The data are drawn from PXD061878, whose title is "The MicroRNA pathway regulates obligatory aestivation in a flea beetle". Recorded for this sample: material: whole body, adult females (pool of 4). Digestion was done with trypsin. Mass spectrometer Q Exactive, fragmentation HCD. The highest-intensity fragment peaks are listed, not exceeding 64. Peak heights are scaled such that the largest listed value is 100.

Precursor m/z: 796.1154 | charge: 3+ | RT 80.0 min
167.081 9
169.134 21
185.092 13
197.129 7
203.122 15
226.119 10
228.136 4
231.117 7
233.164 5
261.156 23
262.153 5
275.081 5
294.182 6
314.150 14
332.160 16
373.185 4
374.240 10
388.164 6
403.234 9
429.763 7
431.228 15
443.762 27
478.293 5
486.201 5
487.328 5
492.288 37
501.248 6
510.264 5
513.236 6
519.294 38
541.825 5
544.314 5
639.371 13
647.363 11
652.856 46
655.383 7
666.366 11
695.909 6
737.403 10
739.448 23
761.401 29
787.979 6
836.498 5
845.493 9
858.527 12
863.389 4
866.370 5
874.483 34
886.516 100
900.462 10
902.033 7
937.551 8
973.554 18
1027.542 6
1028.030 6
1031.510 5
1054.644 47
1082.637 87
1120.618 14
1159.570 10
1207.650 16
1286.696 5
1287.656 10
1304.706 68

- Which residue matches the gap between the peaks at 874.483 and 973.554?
  The gap is 99.071, which matches valine (V), residue mass 99.068.

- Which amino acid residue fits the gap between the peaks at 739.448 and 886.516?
  For a gap of 147.068, the match is phenylalanine (F), with residue mass 147.068.

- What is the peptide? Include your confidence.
  ALSRPTLFPVPSFVLNC[+57.0215]LLNK
Assignment confidence: 99%
Lower-ranked matches: -

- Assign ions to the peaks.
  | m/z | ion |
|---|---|
| 261.16 | y2 |
| 374.24 | y3 |
| 487.33 | y4 |
| 761.40 | y6 |
| 874.48 | y7 |
| 973.55 | y8 |
| 1120.62 | y9 |
| 1207.65 | y10 |
| 1304.71 | y11 |
| 652.86 | y11++ |
| 739.45 | b7 |
| 886.52 | b8 |
| 443.76 | b8++ |
| 492.29 | b9++ |
| 1082.64 | b10 |
| 541.83 | b10++ |
| 1286.70 | y11-H2O |
| 858.53 | a8 |
| 1054.64 | a10 |
| 167.08 | internal PS-H2O |
| 169.13 | internal PV-CO |
| 185.09 | internal PS |
| 197.13 | internal PV |
| 228.14 | internal LN |
| 275.08 | internal NC[+57.0215] |
| 294.18 | internal PVP |
| 314.15 | internal PSF-H2O |
| 332.16 | internal PSF |
| 388.16 | internal LNC[+57.0215] |
| 431.23 | internal VPSF |
| 501.25 | internal LNC[+57.0215]L |
| 544.31 | internal PSFVL |
| 655.38 | internal PTLFPV |

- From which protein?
  Epimerase family protein SDR39U1 (PSYICH_LOCUS15132, A0A9P0DBH0), residues 252 to 272.

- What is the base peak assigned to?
  The peak at m/z 886.516 comes from b8, that is, the first 8 residues (ALSRPTLF), charge 1+.